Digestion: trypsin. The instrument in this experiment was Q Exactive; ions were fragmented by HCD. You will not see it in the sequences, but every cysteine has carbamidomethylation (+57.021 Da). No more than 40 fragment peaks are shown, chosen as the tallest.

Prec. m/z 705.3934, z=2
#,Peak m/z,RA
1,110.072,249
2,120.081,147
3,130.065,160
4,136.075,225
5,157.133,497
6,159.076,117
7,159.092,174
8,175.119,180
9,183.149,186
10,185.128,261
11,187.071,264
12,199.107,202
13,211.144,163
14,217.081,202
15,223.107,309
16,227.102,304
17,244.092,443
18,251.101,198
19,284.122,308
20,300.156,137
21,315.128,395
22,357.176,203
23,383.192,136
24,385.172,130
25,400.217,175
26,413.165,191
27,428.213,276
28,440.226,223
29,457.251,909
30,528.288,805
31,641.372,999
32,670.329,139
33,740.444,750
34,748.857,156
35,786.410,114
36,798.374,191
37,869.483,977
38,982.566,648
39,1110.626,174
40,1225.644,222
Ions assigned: y1 = 175.12, y4 = 457.25, y5 = 528.29, y6 = 641.37, y7 = 740.44, y8 = 869.48, y9 = 982.57, y11 = 1110.63, y12 = 1225.64, b2 = 185.13, b3 = 300.16, b4 = 357.18, b5 = 428.21, y4-NH3 = 440.23, a2 = 157.13, a5 = 400.22, int DGA = 244.09
Top hit: ALDGALEVLAPQGR
Posterior probability: 0.99
Modifications: none; Monoisotopic mass: 1408.7674 Da; Bond coverage: 10 of 13; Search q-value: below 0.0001; Neutral mass: 1408.772 Da